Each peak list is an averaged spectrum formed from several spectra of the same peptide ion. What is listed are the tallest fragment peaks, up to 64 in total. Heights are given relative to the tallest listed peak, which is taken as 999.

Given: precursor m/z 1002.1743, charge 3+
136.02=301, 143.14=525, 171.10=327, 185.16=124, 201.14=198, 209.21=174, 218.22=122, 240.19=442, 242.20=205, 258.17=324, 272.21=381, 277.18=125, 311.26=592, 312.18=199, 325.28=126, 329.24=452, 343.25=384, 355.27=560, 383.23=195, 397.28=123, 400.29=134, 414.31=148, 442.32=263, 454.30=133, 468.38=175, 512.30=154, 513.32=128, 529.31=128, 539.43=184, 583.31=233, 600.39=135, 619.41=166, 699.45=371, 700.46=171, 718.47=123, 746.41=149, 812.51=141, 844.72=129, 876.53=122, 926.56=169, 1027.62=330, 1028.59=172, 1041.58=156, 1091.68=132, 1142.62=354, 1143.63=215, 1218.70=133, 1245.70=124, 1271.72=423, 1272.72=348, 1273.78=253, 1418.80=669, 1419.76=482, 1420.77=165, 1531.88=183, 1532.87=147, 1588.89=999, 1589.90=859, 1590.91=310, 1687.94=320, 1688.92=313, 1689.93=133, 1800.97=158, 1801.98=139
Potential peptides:
1. AVSALQEAAEAYLVGLFEDTNLC[+57.0215]AIHAK (near certain, 99%)
Modifications: carbamidomethylation on C23
Monoisotopic mass: 3003.5012 Da
Matched intensity: 70%
Bond coverage: 19 of 27
Order taken from the database: A1-V2, Q6-A11, L22-C23, A27-K28
Peak assignments:
136.02=301 imm Y, 143.14=525 a2, 171.10=327 b2, 185.16=124 ?, 201.14=198 y2-NH3, 209.21=174 ?, 218.22=122 y2, 240.19=442 b3-H2O, 242.20=205 ?, 258.17=324 b3, 272.21=381 ?, 277.18=125 ?, 311.26=592 b4-H2O, 312.18=199 ?, 325.28=126 ?, 329.24=452 b4, 343.25=384 ?, 355.27=560 y3, 383.23=195 ?, 397.28=123 ?, 400.29=134 ?, 414.31=148 a5, 442.32=263 b5, 454.30=133 ?, 468.38=175 y4, 512.30=154 ?, 513.32=128 ?, 529.31=128 ?, 539.43=184 y5, 583.31=233 ?, 600.39=135 ?, 619.41=166 ?, 699.45=371 y6 or b7, 700.46=171 ?, 718.47=123 ?, 746.41=149 ?, 812.51=141 y7, 844.72=129 y15^2+, 876.53=122 ?, 926.56=169 y8, 1027.62=330 y9, 1028.59=172 y9 isotope, 1041.58=156 b11, 1091.68=132 ?, 1142.62=354 y10, 1143.63=215 y10 isotope, 1218.70=133 ?, 1245.70=124 ?, 1271.72=423 y11, 1272.72=348 y11 isotope, 1273.78=253 ?, 1418.80=669 y12, 1419.76=482 y12 isotope, 1420.77=165 ?, 1531.88=183 y13, 1532.87=147 y13 isotope, 1588.89=999 y14, 1589.90=859 y14 isotope, 1590.91=310 ?, 1687.94=320 y15, 1688.92=313 y15 isotope, 1689.93=133 ?, 1800.97=158 y16, 1801.98=139 y16 isotope

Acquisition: The sample analysed here came from Zea mays. Fragmentation by HCD. Fragment masses are of low resolution, good to about 0.5 m/z.